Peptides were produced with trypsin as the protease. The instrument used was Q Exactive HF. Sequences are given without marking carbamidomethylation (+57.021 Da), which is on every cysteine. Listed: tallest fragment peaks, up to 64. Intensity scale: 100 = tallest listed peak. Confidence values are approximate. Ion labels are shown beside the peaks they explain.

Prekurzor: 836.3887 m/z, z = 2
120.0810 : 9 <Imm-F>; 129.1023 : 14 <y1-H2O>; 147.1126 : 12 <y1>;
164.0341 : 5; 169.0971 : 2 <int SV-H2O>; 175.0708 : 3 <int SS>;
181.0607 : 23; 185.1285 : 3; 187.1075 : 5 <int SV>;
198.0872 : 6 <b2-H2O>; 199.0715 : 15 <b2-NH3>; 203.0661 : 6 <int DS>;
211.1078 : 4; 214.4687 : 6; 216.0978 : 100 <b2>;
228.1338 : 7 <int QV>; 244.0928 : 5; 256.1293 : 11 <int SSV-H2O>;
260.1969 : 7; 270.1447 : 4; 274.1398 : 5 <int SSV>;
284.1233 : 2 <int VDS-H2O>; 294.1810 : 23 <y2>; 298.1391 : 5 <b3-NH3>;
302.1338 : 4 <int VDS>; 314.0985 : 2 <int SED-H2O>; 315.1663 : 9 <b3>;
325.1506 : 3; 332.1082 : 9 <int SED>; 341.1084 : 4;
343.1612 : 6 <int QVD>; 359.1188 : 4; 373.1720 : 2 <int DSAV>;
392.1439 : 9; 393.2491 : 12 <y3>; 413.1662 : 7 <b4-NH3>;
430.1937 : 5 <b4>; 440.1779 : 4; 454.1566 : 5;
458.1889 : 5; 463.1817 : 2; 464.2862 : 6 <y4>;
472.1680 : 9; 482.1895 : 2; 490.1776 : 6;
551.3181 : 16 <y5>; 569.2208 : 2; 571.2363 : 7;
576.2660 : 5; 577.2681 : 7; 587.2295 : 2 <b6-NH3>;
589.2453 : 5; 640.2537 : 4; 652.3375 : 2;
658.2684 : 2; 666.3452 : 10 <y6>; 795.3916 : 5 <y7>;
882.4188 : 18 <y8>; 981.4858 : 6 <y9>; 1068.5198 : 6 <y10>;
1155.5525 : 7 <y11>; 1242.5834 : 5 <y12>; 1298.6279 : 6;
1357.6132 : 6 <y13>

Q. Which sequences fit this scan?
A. SQVDSSSVSEDSAVFK
Confidence in the match: very strong, 99%

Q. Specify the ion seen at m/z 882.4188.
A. Identity of m/z 882.4188: y8 - the last 8 residues (SEDSAVFK), charge 1+.

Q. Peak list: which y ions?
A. y1, y2, y3, y4, y5, y6, y7, y8, y9, y10, y11, y12 and y13.

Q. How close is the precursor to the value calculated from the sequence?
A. Expected m/z 836.3890; deviation -0.4 ppm.